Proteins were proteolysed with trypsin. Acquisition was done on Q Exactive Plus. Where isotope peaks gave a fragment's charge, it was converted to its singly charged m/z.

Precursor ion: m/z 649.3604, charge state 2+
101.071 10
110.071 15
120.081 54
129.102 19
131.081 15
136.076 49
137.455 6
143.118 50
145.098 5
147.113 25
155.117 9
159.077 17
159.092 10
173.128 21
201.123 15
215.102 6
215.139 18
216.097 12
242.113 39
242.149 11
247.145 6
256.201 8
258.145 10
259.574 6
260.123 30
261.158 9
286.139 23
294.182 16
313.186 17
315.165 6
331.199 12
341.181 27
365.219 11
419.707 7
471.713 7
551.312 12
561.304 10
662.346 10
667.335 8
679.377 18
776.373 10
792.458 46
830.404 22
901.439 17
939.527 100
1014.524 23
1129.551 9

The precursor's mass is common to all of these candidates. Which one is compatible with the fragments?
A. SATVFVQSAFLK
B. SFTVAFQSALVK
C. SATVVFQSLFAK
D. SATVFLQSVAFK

Candidate D: SATVFLQSVAFK. Matched b and y ions by option: 5 for A, 2 for B, 5 for C and 9 for D.

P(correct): 0.99
Explained peaks: {"939.527": "y8", "120.081": "imm(F)", "792.458": "y7", "242.113": "b3-18", "260.123": "b3", "341.181": "b4-18", "147.113": "y1", "173.128": "int. TV-28", "129.102": "y1-18", "679.377": "y6", "159.077": "b2", "294.182": "y2", "201.123": "int. TV", "131.081": "a2", "551.312": "y5", "216.097": "int. QS", "242.149": "int. LQ", "365.219": "y3", "258.145": "int. SVA", "662.346": "y6-17", "101.071": "imm(Q)", "261.158": "int. FL", "315.165": "int. QSV", "247.145": "int. VF"}